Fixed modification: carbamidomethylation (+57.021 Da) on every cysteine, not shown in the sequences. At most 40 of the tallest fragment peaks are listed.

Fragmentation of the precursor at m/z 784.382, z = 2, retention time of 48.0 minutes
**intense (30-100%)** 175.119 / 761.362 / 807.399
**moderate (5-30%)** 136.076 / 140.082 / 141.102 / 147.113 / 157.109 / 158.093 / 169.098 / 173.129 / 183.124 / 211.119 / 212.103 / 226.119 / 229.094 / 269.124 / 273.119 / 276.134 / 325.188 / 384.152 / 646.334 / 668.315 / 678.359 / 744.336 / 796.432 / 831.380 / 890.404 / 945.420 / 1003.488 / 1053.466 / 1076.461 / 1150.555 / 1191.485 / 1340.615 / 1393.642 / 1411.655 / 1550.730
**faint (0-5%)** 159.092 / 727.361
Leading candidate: RASSIMDELFQDR (prob. 99%)
Modified residues: none
Backbone bonds with an ion: 9 of 12
Peptide ends: one end was not made by the enzyme
Stretches of unproven order: S3-I5, Q11-D12
Ions assigned:
157.109	y1-H2O
158.093	y1-NH3
175.119	y1
211.119	b2-NH3
273.119	y2-NH3
276.134	int FQ
646.334	b6
678.359	y5
744.336	b7-NH3
761.362	b7
807.399	y6
890.404	b8
1003.488	b9
1053.466	y8
1150.555	b10
1340.615	y11
1393.642	b12
1411.655	y12

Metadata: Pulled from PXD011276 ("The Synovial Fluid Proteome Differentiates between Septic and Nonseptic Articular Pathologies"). Sample: Equus caballus. Sample conditions: material: synovial fluid; health: healthy; collection: post mortem, abattoir; extract: ProteoMiner low-abundance protein enrichment, on-bead tryptic digest. Proteolytic enzyme: trypsin. The mass spectrometer used for acquisition was Q Exactive.